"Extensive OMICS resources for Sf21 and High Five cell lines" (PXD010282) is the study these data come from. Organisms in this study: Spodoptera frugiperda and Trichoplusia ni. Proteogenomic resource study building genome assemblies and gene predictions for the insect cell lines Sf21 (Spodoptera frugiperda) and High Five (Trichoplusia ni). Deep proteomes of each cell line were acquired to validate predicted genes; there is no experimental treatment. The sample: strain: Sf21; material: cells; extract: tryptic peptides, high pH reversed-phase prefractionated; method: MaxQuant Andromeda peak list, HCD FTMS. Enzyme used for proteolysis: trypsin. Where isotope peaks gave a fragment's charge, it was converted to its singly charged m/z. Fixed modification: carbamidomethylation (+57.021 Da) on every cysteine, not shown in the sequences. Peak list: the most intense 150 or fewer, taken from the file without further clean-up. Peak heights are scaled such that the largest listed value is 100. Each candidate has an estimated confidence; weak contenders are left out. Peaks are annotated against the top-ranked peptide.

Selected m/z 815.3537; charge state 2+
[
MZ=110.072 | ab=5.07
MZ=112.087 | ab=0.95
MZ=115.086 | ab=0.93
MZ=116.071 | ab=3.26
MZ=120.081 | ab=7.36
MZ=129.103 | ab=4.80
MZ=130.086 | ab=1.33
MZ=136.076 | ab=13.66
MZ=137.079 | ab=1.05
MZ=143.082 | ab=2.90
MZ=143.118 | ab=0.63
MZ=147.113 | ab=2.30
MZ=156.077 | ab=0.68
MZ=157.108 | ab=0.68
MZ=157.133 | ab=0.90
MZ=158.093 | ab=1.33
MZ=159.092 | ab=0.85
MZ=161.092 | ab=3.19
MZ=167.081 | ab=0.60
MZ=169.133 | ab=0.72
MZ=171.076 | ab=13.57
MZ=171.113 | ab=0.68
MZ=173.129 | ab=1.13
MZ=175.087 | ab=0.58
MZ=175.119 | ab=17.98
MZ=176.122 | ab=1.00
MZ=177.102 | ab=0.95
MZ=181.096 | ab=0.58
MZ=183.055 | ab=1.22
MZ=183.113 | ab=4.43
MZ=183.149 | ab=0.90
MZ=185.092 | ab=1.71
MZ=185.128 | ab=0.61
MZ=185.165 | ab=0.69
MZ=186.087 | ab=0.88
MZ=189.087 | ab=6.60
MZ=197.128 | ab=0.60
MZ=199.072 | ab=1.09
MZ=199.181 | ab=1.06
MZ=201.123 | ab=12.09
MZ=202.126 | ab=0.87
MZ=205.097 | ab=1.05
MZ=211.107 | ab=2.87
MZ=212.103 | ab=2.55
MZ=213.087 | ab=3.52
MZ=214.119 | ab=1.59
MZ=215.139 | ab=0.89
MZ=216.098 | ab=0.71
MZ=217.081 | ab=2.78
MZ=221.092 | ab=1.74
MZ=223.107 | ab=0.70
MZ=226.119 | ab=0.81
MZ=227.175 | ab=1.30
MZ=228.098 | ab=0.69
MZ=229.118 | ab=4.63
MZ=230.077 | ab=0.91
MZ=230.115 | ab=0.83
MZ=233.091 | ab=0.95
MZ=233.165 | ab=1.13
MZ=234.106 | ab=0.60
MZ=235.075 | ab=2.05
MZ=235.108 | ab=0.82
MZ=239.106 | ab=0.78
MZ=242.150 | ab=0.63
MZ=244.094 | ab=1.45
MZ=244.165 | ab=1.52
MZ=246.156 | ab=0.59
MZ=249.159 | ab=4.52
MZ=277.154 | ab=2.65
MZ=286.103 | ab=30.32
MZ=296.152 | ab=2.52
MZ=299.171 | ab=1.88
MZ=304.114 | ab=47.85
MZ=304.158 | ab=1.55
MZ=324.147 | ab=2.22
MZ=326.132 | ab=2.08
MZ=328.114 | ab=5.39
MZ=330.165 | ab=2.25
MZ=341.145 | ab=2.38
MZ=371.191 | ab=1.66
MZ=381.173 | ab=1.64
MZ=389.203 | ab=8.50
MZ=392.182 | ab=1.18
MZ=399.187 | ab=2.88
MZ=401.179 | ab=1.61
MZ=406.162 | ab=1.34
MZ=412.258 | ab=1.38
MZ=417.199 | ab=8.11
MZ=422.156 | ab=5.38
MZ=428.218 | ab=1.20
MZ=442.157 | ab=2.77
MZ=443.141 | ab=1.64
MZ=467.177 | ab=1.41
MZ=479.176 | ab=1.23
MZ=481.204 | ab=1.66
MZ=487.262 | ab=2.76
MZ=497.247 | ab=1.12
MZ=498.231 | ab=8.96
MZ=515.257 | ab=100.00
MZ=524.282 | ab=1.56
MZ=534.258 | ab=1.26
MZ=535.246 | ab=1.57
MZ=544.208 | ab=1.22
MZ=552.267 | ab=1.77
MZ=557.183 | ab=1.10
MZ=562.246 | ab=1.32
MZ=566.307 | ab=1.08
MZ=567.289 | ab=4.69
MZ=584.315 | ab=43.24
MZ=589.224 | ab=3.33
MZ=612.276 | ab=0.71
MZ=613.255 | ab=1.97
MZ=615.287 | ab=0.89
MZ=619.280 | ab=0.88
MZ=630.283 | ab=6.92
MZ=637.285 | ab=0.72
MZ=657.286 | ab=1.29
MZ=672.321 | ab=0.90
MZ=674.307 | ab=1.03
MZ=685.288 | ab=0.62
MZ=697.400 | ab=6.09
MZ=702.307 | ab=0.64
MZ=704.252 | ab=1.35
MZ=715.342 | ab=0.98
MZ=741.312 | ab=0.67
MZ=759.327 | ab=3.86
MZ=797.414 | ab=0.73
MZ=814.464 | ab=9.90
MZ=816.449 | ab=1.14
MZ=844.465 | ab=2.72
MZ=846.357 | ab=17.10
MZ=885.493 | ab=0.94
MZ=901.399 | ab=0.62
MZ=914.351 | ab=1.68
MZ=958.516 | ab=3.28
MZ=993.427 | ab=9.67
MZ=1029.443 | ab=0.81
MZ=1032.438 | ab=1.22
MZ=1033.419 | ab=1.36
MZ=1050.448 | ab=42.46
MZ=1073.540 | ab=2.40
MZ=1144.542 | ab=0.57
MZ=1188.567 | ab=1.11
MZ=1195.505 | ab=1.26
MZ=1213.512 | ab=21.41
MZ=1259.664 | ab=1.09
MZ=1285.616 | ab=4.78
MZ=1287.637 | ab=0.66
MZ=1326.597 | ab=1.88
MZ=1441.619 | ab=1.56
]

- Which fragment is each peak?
  175.119 y1+ +R | 304.158 y2+ +E | 515.257 y4+ +PN | 630.283 y5+ +D | 759.327 y6+ +E | 846.357 y7+ +S | 993.427 y8+ +F | 1050.448 y9+ +G | 1213.512 y10+ +Y | 1326.597 y11+ +L | 1441.619 y12+ +D | 189.087 b2+ +ST | 304.114 b3+ +D | 417.199 b4+ +L | 637.285 b6+ +YG | 157.108 y1-H2O+ | 158.093 y1-NH3+ | 401.179 y3-NH3+ | 497.247 y4-H2O+ | 498.231 y4-NH3+ | 612.276 y5-H2O+ | 613.255 y5-NH3+ | 741.312 y6-H2O+ | 1032.438 y9-H2O+ | 1033.419 y9-NH3+ | 1195.505 y10-H2O+ | 171.076 b2-H2O+ | 286.103 b3-H2O+ | 399.187 b4-H2O+ | 562.246 b5-H2O+ | 161.092 a2+ | 389.203 a4+ | 177.102 internal-GF-CO | 185.092 internal-DP-CO | 199.072 internal-TD-H2O | 201.123 internal-DL-CO | 205.097 internal-GF | 212.103 internal-PN | 213.087 internal-DP | 216.098 internal-NE-CO | 217.081 internal-TD | 221.092 internal-YG | 229.118 internal-DL | 235.108 internal-FS | 244.094 internal-NE | 249.159 internal-LY-CO | 277.154 internal-LY | 330.165 internal-TDL | 341.145 internal-PNE | 392.182 internal-DLY | 479.176 internal-FSED | 112.087 imm R-NH3 | 120.081 imm F | 136.076 imm Y | 137.079 imm Y iso1 | 176.122 y1+ iso1 | 202.126 internal-DL-CO iso1

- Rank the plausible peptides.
  STDLYGFSEDPNER
Confidence: 99%

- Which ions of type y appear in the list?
  y1, y2, y4, y5, y6, y7, y8, y9, y10, y11 and y12.